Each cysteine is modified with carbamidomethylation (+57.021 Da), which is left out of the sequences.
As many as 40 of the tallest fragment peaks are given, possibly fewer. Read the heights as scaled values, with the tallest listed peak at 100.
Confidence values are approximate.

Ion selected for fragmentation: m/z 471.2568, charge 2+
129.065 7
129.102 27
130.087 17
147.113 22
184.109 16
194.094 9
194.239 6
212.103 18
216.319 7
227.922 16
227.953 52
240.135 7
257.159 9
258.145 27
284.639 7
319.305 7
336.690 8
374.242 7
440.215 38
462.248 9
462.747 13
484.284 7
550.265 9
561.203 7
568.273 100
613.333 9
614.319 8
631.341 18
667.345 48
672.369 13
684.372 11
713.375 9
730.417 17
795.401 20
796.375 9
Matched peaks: 129.102 [y(1)-H2O], 130.087 [y(1)-NH3], 147.113 [y(1)], 184.109 [a(2)], 194.094 [b(2)-H2O], 212.103 [b(2)], 257.159 [y(2)-H2O], 258.145 [y(2)-NH3], 374.242 [y(3)], 440.215 [b(4)], 462.248 [precursor-H2O(2+)], 462.747 [precursor-NH3(2+)], 550.265 [b(5)-H2O], 568.273 [b(5)], 613.333 [y(5)-H2O], 614.319 [y(5)-NH3], 631.341 [y(5)], 667.345 [b(6)], 713.375 [y(6)-NH3], 730.417 [y(6)], 795.401 [b(7)]
Ranking:
#1 QT[Dehydrated]VEQVQK [high, 90%]
Modifications: dehydration on T2; Chemical formula: C40H68N12O14; Calculated monoisotopic mass: 940.4978 Da; Precursor error: +1.3 ppm; Cleavages seen: 6 of 7; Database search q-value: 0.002; Precursor neutral mass: 940.499 Da; Order taken from the database: Q1-T2

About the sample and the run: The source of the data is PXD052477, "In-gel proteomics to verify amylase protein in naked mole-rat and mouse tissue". Species in the dataset: Mus musculus and Heterocephalus glaber. Recorded for this sample: extract: in-gel tryptic digest. Proteins were digested with trypsin. The peptide ions were fragmented by HCD; the mass spectrometer was Orbitrap Exploris 480.